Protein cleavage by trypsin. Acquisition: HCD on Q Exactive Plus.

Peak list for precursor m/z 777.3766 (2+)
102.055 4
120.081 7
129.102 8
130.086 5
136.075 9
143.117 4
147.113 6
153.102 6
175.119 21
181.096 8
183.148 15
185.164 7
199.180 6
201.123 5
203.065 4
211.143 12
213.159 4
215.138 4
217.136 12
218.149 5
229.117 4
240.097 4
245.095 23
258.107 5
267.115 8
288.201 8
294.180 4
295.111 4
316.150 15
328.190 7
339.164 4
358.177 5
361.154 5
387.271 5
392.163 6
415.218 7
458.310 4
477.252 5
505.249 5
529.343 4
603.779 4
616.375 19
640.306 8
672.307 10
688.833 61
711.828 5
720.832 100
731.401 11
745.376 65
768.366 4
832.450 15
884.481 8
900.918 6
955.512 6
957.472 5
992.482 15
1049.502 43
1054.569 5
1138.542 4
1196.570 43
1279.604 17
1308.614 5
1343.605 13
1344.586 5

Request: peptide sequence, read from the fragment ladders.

The 2+ precursor at m/z 777.3766 corresponds to a neutral mass of 1552.739 Da.

y series, C-terminal residue first, counted from water plus a proton (19.018):
y1 175.119: +156.101 = R
y2 288.201: +113.082 = L/I
y3 387.271: +99.070 = V
y4 458.310: +71.039 = A
y5 529.343: +71.033 = A
y6 616.375: +87.032 = S
y7 731.401: +115.026 = D
y8 832.450: +101.049 = T
y9 992.482: +160.032 = C(+57.02)
y10 1049.502: +57.020 = G
y11 1196.570: +147.068 = F
y12 1343.605: +147.035 = M(+15.99)
How far from the last y ion to MH+? 210.14 = a gap that fits L/I + P (order open)

b ladder, starting at 1.007 for a proton, read from the N-terminus:
b2 211.143: +210.136 = a gap that fits L/I + P (order open)
b3 358.177: +147.034 = M(+15.99)
b4 505.249: +147.072 = F

So far the sequence reads (210.136 Da)M[Oxidation]FGC[Carbamidomethyl]TDSAAVLR, with masses in place of the unread parts. Each L may be isoleucine.

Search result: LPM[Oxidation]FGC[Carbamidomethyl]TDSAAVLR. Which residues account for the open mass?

LP weighs 210.137, for the gap of 210.136.
Calculated mass 1552.738 Da; observed 1552.739 Da.

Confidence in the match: high
Peak labels: 175.12 is y1+, 288.20 is y2+, 387.27 is y3+, 458.31 is y4+, 529.34 is y5+, 616.38 is y6+, 731.40 is y7+, 832.45 is y8+, 992.48 is y9+, 1049.50 is y10+, 1196.57 is y11+, 1343.61 is y12+, 672.31 is y12++, 720.83 is y13++, 211.14 is b2+, 358.18 is b3+, 505.25 is b4+, 1279.60 is y12-CH4SO+, 640.31 is y12-CH4SO++, 688.83 is y13-CH4SO++, 711.83 is y13-H2O++, 294.18 is b3-CH4SO+, 183.15 is a2+, 477.25 is a4+, 745.38 is precursor-CH4SO++, 768.37 is precursor-H2O++, 185.16 is int. VL-CO, 203.07 is int. DS, 213.16 is int. VL, 245.10 is int. PM[Oxidation], 267.12 is int. M[Oxidation]F-CO, 295.11 is int. M[Oxidation]F, 392.16 is int. PM[Oxidation]F, 120.08 is imm F